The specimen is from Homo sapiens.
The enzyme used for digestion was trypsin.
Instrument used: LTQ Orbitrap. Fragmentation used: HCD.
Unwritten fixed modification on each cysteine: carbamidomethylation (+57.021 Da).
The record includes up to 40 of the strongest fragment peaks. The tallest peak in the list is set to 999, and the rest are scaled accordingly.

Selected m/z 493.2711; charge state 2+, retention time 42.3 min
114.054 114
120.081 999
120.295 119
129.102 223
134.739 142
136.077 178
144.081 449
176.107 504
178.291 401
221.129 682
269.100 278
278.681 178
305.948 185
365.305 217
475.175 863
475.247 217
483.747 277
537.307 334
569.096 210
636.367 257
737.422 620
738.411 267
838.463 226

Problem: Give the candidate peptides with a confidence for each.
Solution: FTTVYNLK
Confidence in the match: confident

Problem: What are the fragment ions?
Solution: [(537.307, "y4"), (636.367, "y5"), (737.422, "y6"), (838.463, "y7"), (129.102, "y1-H2O"), (221.129, "a2"), (120.081, "immonium F"), (136.077, "immonium Y")]

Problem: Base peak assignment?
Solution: m/z 120.081 represents immonium F, namely the immonium ion of phenylalanine.